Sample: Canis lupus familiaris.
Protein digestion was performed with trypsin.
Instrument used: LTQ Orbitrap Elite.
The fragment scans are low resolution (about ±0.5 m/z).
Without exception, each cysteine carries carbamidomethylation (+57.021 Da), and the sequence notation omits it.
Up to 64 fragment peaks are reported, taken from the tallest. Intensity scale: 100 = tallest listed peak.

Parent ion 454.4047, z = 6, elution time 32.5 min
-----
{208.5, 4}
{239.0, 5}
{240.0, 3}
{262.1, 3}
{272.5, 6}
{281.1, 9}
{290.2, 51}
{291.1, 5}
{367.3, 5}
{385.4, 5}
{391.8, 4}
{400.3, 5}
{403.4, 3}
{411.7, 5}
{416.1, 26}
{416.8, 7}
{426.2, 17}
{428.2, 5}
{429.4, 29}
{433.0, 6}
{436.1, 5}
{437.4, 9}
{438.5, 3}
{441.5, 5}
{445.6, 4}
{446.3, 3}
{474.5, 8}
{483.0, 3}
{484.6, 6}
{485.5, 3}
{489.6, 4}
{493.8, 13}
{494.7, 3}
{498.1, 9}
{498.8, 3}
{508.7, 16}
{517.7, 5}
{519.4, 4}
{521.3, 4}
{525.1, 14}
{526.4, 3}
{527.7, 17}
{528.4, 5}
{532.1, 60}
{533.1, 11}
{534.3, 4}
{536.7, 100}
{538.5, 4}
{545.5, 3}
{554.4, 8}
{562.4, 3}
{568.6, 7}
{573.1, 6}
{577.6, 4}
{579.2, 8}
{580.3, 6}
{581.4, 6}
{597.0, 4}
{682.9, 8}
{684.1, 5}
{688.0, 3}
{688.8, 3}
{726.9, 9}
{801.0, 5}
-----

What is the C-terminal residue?
Arginine (R).

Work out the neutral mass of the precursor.
The value is 2720.385 Da, the product of (m/z − 1.00728) and 6.

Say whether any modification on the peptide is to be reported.
No, nothing to report.

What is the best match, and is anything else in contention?
THKPDPGLSQHTSSRPPEPQKGPSR (confidence 0.99)

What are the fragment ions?
239.0 b2; 262.1 y2; 290.2 b5²⁺; 416.1 y4; 508.7 y14³⁺; 554.4 y15³⁺; 579.2 b5; 682.9 y19³⁺; 726.9 b20³⁺

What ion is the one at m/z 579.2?
Ion: b5. m/z: 579.2. Corresponds to the first 5 residues (THKPD), charge 1+.

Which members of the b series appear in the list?
b2, b5 and b20.

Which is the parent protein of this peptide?
Tight junction protein 2 (TJP2, Q95168), residues 1108 to 1132 (other genes whose proteins hold it: 4).